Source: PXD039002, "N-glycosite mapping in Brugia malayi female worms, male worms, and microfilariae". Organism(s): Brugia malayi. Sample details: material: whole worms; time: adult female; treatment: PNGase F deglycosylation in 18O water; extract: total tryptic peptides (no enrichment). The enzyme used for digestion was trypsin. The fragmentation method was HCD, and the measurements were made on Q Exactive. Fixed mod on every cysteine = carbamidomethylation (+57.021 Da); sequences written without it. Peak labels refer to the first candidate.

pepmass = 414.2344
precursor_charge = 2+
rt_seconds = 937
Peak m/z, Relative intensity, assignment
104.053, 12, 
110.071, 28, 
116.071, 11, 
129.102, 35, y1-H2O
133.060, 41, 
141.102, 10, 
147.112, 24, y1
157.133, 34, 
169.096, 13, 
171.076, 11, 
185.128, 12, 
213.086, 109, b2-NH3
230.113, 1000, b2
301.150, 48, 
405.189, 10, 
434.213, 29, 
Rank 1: TQEKPPK (0.75)
Observed mass: 826.454 Da